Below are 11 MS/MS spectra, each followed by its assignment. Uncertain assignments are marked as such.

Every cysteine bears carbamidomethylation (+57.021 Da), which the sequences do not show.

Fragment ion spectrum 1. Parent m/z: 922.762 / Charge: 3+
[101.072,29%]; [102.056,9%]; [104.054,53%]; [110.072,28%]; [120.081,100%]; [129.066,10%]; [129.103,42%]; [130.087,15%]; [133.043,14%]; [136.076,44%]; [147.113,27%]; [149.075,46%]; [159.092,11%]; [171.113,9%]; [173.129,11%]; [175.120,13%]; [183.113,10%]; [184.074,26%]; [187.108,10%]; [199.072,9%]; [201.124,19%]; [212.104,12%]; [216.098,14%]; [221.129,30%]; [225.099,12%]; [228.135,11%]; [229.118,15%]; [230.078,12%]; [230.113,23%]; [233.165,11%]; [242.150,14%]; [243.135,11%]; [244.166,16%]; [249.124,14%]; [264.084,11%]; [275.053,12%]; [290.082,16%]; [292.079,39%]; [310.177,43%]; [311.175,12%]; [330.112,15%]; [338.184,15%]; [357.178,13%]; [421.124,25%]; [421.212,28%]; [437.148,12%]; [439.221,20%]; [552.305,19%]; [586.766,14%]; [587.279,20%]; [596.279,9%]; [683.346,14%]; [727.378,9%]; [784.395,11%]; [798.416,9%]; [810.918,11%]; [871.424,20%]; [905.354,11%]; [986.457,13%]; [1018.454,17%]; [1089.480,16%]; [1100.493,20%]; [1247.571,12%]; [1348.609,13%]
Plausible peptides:
#1 MCEFLSHLATQVTFNDSTMIEYK with an M+1 precursor	firm, 98%
Cleavages seen: 15 of 22; Protein's organism: Neurospora crassa; Stretches of unproven order: M1-C2, F4-L8, T10-V12
Assigned peaks: 147.113: y1; 310.177: y2; 439.221: y3; 552.305: y4; 683.346: y5; 784.395: y6; 871.424: y7; 986.457: y8; 1100.493: y9; 1247.571: y10; 1348.609: y11; 292.079: b2; 421.124: b3; 1018.454: b8; 1089.480: b9; 129.103: y1-H2O; 130.087: y1-NH3; 421.212: y3-H2O; 586.766: b10-H2O++; 264.084: a2; 173.129: int LS-CO; 183.113: int LS-H2O; 201.124: int LS; 212.104: int TQ-H2O; 221.129: int TF-CO; 225.099: int SH; 228.135: int QV; 230.078: int ND; 230.113: int TQ; 243.135: int IE; 249.124: int TF; 290.082: int CE; 338.184: int LSH; 437.148: int CEF; 101.072: imm. Q; 102.056: imm. E; 104.054: imm. M; 110.072: imm. H; 120.081: imm. F; 133.043: imm. C(cam); 136.076: imm. Y

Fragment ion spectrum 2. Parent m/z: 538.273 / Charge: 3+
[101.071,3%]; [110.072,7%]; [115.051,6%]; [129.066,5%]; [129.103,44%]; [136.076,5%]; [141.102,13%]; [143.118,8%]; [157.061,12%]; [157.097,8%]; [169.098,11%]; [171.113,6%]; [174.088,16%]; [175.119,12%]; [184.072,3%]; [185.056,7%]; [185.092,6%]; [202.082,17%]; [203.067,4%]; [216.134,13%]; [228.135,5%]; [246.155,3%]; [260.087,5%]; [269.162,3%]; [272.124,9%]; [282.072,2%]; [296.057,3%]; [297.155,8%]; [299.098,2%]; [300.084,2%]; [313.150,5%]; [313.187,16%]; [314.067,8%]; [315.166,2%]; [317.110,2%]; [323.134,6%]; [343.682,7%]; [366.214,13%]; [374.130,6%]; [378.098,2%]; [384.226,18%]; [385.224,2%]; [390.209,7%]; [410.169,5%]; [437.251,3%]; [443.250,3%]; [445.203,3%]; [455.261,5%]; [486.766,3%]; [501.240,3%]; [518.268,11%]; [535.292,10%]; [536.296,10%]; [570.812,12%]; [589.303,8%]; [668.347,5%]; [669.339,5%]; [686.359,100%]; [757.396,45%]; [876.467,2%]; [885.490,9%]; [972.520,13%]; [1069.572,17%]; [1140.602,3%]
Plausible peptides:
#1 NSDGVAPSKAPAQGSGR(me)	fair, 65%
Assigned peaks: 246.155: y2; 390.209: y4; 518.268: y5; 589.303: y6; 686.359: y7; 343.682: y7++; 757.396: y8; 885.490: y9; 443.250: y9++; 972.520: y10; 486.766: y10++; 1069.572: y11; 535.292: y11++; 1140.602: y12; 570.812: y12++; 202.082: b2; 317.110: b3; 374.130: b4; 501.240: y5-NH3; 668.347: y7-H2O; 669.339: y7-NH3; 184.072: b2-H2O; 185.056: b2-NH3; 299.098: b3-H2O; 300.084: b3-NH3; 174.088: a2; 129.103: int GV-CO; 141.102: int AP-CO; 143.118: int VA-CO; 157.097: int GV; 169.098: int AP; 171.113: int VA; 185.092: int PS; 203.067: int SD; 216.134: int SK; 228.135: int GVA; 260.087: int SDG; 272.124: int DGV; 297.155: int PAQ; 313.187: int PSK; 384.226: int APSK; 101.071: imm. Q

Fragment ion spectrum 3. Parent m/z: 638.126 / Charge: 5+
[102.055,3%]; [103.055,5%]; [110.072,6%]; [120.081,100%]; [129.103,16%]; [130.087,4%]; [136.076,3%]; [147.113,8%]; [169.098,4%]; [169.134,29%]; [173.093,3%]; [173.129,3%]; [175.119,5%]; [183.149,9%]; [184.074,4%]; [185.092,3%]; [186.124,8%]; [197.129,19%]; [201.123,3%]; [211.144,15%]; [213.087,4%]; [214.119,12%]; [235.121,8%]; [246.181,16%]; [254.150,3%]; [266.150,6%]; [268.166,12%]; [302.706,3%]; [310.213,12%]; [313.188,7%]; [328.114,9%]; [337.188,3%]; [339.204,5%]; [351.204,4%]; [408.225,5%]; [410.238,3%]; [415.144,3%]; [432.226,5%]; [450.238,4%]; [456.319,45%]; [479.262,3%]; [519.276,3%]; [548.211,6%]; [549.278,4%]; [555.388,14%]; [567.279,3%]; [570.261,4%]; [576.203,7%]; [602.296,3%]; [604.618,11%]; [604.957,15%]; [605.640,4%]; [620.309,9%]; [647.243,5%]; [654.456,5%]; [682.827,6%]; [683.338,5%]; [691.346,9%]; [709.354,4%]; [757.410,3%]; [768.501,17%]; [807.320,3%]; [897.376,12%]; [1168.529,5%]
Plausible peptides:
#1 ETS(ph)PVAAAPVATVPHTFSPDDFVNVVPIVK with an M+2 precursor	fair, 70%
#2 ET(ph)SPVAAAPVATVPHTFSPDDFVNVVPIVK with an M+2 precursor	speculative, 15%
The doubt is over which residue is modified.
Protein's organism: Neurospora crassa
Assigned peaks, assuming the first: 147.113: y1; 246.181: y2; 456.319: y4; 555.388: y5; 654.456: y6; 768.501: y7; 129.103: y1-H2O; 130.087: y1-NH3; 213.087: b2-H2O; 576.203: b5-H2O; 567.279: b6-H3PO4; 647.243: b6-H2O; 709.354: b8-H3PO4; 102.055: a1; 169.098: int AP; 169.134: int PV-CO; 173.093: int AT; 173.129: int TV-CO; 183.149: int PI-CO; 185.092: int SP; 186.124: int VN-CO; 197.129: int PV; 201.123: int TV; 211.144: int PI; 214.119: int VN; 235.121: int PH; 268.166: int PVA; 310.213: int VPI; 313.188: int VNV; 328.114: int PDD; 339.204: int PVAA; 410.238: int NVVP; 415.144: int SPDD; 110.072: imm. H; 120.081: imm. F

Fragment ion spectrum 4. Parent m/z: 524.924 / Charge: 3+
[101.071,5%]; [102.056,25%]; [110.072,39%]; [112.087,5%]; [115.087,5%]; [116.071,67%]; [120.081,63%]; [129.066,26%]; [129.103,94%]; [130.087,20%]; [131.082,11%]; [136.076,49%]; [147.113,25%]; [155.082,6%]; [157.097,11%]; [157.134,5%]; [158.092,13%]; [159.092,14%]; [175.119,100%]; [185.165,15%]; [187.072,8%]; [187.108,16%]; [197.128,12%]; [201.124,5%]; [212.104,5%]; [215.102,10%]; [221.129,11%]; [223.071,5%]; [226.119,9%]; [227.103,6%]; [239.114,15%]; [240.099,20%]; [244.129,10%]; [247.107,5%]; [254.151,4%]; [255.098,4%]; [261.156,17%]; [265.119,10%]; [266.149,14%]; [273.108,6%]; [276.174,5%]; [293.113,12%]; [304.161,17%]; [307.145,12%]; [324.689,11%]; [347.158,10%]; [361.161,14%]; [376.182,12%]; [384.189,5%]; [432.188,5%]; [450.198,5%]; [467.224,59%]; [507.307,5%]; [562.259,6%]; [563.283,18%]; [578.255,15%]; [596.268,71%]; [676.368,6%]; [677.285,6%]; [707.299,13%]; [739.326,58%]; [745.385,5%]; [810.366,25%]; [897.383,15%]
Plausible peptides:
#1 FTKGEISAE(me)EYER	good, 90%
Cleavages seen: 8 of 12; Protein's organism: Neurospora crassa; Stretches of unproven order: F1-E5
Assigned peaks: 175.119: y1; 304.161: y2; 467.224: y3; 596.268: y4; 739.326: y5; 810.366: y6; 563.283: b5; 676.368: b6; 158.092: y1-NH3; 450.198: y3-NH3; 578.255: y4-H2O; 361.161: y5-H2O++; 745.385: b7-H2O; 221.129: a2; 187.072: int GE; 187.108: int AE(me)-CO; 201.124: int IS; 215.102: int AE(me); 255.098: int E(me)E-H2O; 265.119: int EY-CO; 273.108: int E(me)E; 293.113: int EY; 102.056: imm. E; 112.087: imm. R-NH3; 120.081: imm. F; 136.076: imm. Y

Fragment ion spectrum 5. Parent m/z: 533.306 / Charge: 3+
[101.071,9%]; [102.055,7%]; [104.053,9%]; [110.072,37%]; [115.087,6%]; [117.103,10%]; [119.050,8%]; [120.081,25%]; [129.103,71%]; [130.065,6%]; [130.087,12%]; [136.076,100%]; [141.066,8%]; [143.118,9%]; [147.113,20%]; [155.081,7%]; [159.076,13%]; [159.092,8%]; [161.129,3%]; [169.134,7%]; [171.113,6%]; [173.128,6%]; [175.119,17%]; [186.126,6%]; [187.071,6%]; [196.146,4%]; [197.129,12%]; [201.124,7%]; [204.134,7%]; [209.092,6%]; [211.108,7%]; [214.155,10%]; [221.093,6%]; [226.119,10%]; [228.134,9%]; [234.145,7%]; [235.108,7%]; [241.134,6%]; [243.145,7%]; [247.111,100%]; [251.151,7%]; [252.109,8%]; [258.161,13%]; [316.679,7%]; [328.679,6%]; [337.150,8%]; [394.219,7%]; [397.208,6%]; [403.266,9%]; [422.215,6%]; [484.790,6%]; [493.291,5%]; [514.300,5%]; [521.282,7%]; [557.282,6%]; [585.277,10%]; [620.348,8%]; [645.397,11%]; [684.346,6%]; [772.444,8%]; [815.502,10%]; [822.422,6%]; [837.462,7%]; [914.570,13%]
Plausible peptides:
#1 YGLNHVVGLIENK(me)K	tentative, 55%
#2 YGLNHVVGLIE(me)NKK	speculative, 30%
The doubt is over which residue is modified.
Protein's organism: Neurospora crassa
Assigned peaks, assuming the first: 147.113: y1; 403.266: y3; 645.397: y5; 815.502: y7; 914.570: y8; 221.093: b2; 585.277: b5; 684.346: b6; 129.103: y1-H2O; 130.087: y1-NH3; 514.300: y4-H2O; 822.422: b8-H2O; 557.282: a5; 422.215: int GLNH; 102.055: imm. E; 110.072: imm. H; 136.076: imm. Y

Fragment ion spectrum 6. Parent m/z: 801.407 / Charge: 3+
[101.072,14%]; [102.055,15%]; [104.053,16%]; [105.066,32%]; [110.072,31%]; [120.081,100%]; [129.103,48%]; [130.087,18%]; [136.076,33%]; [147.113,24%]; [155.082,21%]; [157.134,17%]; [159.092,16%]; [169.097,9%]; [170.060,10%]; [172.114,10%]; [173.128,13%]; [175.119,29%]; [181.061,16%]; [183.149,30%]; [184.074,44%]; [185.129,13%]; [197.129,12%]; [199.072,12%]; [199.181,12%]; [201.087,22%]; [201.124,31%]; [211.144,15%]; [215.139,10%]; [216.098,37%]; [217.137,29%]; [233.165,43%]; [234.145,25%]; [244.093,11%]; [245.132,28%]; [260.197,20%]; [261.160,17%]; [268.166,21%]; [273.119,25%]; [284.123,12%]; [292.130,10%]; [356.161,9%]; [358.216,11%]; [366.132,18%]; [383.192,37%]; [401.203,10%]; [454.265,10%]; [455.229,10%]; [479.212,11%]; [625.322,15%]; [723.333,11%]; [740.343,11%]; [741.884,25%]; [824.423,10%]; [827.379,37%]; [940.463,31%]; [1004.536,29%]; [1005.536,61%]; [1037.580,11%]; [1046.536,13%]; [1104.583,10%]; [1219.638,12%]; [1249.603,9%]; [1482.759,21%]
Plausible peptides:
#1 SQGFSIAEVPISFVDRVYGDSK with an M+1 precursor	good, 90%
Cleavages seen: 6 of 21; Protein's organism: Neurospora crassa; Stretches of unproven order: S1-Q2, F4-V9, P10-D15, R16-D20
Assigned peaks: 147.113: y1; 234.145: y2; 824.423: y7; 1482.759: y13; 741.884: y13++; 216.098: b2; 273.119: b3; 129.103: y1-H2O; 130.087: y1-NH3; 199.072: b2-NH3; 292.130: int GFS; 401.203: int SIAE; 101.072: imm. Q; 102.055: imm. E; 120.081: imm. F; 136.076: imm. Y

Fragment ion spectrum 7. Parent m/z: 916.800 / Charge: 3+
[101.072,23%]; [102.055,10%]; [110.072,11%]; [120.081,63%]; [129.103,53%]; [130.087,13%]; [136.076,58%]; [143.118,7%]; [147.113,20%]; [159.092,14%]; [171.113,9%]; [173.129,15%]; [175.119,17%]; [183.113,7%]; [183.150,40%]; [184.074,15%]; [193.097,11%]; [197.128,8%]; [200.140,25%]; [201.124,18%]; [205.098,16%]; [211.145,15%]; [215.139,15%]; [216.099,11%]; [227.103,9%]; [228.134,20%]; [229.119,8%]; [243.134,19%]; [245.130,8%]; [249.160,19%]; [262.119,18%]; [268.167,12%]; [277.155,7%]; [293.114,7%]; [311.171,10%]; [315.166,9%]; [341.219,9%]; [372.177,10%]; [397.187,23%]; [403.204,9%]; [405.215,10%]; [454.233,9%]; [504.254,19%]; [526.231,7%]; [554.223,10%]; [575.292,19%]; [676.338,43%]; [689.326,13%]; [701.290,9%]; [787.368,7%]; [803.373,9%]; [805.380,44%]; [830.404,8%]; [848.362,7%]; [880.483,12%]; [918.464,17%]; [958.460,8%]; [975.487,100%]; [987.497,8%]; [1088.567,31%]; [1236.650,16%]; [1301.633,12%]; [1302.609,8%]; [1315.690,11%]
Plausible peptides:
#1 FGGYEFFKQQSINLLGLETATNNR with an M+1 precursor	firm, 98%
Cleavages seen: 15 of 23; Protein's organism: Neurospora crassa; Stretches of unproven order: F1-G2, Y4-E5, K8-I12, N13-L14
Assigned peaks: 175.119: y1; 403.204: y3; 504.254: y4; 575.292: y5; 676.338: y6; 805.380: y7; 918.464: y8; 975.487: y9; 1088.567: y10; 1315.690: y12; 205.098: b2; 262.119: b3; 554.223: b5; 701.290: b6; 848.362: b7; 830.404: b14++; 787.368: y7-H2O; 958.460: b8-H2O; 526.231: a5; 143.118: int LG-CO; 171.113: int LG; 173.129: int SI-CO; 183.113: int SI-H2O; 200.140: int IN-CO; 201.124: int SI; 215.139: int LE-CO; 216.099: int QS; 228.134: int IN; 243.134: int LE; 293.114: int YE; 315.166: int SIN; 341.219: int INL; 101.072: imm. Q; 102.055: imm. E; 120.081: imm. F; 136.076: imm. Y

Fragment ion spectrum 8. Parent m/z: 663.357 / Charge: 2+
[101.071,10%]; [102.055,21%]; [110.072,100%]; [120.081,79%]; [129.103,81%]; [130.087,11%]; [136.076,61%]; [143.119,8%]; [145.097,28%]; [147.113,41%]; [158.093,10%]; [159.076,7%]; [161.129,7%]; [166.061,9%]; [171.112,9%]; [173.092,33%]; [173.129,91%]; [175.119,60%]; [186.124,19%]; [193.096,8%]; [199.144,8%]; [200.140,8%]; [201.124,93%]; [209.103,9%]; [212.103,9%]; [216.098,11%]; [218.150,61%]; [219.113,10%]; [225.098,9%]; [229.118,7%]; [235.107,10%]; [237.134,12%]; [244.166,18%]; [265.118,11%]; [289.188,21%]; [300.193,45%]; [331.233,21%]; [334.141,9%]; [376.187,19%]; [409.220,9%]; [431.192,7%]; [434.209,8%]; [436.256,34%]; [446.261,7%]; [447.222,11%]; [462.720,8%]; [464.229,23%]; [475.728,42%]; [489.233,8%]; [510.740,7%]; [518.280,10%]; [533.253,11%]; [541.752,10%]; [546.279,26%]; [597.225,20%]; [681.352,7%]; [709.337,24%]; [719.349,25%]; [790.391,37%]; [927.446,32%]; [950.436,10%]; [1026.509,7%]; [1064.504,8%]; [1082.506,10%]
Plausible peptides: unknown

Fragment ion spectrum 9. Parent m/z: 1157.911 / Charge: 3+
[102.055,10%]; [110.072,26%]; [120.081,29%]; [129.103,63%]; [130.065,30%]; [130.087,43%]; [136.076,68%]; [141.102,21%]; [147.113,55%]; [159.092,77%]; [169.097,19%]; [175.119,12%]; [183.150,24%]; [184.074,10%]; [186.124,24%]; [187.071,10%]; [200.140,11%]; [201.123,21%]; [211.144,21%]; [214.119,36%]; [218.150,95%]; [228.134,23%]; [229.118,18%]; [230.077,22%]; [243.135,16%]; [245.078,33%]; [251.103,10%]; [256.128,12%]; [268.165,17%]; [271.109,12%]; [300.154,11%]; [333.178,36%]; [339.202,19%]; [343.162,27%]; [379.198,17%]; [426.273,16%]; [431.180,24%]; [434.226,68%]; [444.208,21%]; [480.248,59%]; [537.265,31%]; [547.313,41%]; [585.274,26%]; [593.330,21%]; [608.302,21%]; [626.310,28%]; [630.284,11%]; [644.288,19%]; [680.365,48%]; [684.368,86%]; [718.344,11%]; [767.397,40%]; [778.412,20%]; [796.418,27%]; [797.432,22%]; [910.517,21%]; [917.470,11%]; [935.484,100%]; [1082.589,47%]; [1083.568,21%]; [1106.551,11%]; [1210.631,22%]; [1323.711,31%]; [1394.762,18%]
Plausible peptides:
#1 WTDGGLLEGELVN(deam)VSDLDYALQGDLIHISEAK	tentative, 50%
#2 WTDGGLLEGELVNVSDLDYALQGDLIHISEAK with an M+1 precursor	tentative, 40%
The 1 Da shift has two readings: isotope or deamidation.
Protein's organism: Neurospora crassa
Assigned peaks, assuming the first: 147.113: y1; 218.150: y2; 434.226: y4; 547.313: y5; 684.368: y6; 1082.589: y10; 1210.631: y11; 1323.711: y12; 1394.762: y13; 630.284: b6; 129.103: y1-H2O; 130.087: y1-NH3; 200.140: y2-H2O; 201.123: y2-NH3; 228.134: int GGL; 230.077: int DGG; 300.154: int LEG; 343.162: int DGGL; 431.180: int SDLD; 102.055: imm. E; 110.072: imm. H; 136.076: imm. Y; 159.092: imm. W

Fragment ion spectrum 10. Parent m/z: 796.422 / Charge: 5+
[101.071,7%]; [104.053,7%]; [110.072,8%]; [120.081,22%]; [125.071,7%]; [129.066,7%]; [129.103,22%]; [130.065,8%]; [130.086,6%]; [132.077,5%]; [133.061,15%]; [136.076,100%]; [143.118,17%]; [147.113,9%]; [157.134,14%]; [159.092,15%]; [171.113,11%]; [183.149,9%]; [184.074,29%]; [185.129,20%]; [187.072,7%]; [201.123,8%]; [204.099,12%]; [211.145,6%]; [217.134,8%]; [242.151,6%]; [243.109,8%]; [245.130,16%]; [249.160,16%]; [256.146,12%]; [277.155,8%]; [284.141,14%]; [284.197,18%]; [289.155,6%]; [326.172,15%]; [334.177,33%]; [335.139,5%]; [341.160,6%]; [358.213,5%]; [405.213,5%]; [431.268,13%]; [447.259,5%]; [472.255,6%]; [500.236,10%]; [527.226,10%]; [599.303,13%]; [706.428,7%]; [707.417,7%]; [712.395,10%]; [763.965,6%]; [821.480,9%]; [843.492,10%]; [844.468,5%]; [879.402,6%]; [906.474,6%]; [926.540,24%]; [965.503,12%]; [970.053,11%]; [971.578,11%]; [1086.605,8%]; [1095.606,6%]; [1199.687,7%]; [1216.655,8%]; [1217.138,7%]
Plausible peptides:
#1 GIYIAGSPFINQPWGADSYSPLDLTLLDKHFGNIKK with an M+2 precursor	fair, 80%
#2 GIYIAGSPFIN(deam)QPWGADSYSPLDLTLLDKHFGNIKK with an M+1 precursor	speculative, 5%
The 1 Da shift has two readings: isotope or deamidation.
Protein's organism: Neurospora crassa
Assigned peaks, assuming the first: 147.113: y1; 706.428: y6; 843.492: y7; 971.578: y8; 1086.605: y9; 1199.687: y10; 707.417: y12++; 763.965: y13++; 821.480: y14++; 926.540: y16++; 970.053: y17++; 1216.655: y22++; 171.113: b2; 334.177: b3; 447.259: b4; 906.474: b9; 129.103: y1-H2O; 130.086: y1-NH3; 143.118: a2; 129.066: int AG; 157.134: int IA-CO; 183.149: int PL-CO; 185.129: int IA; 187.072: int AD; 211.145: int PL; 217.134: int PF-CO; 242.151: int IAG; 243.109: int NQ; 245.130: int PF; 249.160: int IY-CO; 256.146: int PW-CO; 277.155: int IY; 284.141: int PW; 326.172: int PLD; 341.160: int PWG; 358.213: int PFI; 405.213: int YIAG; 472.255: int PFIN; 527.226: int PWGAD; 101.071: imm. Q; 110.072: imm. H; 120.081: imm. F; 136.076: imm. Y; 159.092: imm. W

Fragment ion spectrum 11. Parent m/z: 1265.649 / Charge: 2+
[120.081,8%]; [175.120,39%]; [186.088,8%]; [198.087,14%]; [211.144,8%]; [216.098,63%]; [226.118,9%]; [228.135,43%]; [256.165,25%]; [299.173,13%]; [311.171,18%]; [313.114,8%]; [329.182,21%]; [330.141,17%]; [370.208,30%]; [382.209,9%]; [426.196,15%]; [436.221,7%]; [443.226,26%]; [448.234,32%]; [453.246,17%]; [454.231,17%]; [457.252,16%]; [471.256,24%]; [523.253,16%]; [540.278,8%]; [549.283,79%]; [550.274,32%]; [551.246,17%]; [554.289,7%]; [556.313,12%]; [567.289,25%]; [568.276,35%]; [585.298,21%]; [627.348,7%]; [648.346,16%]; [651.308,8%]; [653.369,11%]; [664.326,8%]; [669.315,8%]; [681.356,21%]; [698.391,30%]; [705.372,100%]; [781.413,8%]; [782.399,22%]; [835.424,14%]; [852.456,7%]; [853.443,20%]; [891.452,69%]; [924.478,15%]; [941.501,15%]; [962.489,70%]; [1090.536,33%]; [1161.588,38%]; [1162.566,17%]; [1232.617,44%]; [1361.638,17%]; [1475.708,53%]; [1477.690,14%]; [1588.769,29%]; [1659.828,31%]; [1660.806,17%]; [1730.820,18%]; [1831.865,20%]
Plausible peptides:
#1 AALNTNITAAINEAAQAWGVTCLR with an M+1 precursor	firm, 99%
Cleavages seen: 18 of 23; Protein's organism: Neurospora crassa; Stretches of unproven order: A1-L3, T8-A9, N12-E13, C22-L23
Assigned peaks: 175.120: y1; 448.234: y3; 549.283: y4; 648.346: y5; 705.372: y6; 891.452: y7; 962.489: y8; 1090.536: y9; 1161.588: y10; 1232.617: y11; 1475.708: y13; 1588.769: y14; 1659.828: y15; 256.165: b3; 370.208: b4; 471.256: b5; 585.298: b6; 698.391: b7; 941.501: b10; 453.246: b5-H2O; 454.231: b5-NH3; 567.289: b6-H2O; 568.276: b6-NH3; 681.356: b7-NH3; 781.413: b8-H2O; 782.399: b8-NH3; 852.456: b9-H2O; 853.443: b9-NH3; 924.478: b10-NH3; 198.087: int NT-H2O; 216.098: int NT; 228.135: int LN; 299.173: int ALN; 311.171: int LNT-H2O; 329.182: int LNT; 330.141: int NTN; 443.226: int LNTN

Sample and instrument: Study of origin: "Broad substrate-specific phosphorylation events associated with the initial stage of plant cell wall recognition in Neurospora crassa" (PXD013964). Biological source: Neurospora crassa. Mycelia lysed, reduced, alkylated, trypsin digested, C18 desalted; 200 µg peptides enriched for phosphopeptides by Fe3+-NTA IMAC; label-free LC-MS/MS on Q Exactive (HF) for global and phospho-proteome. Digestion protease: trypsin.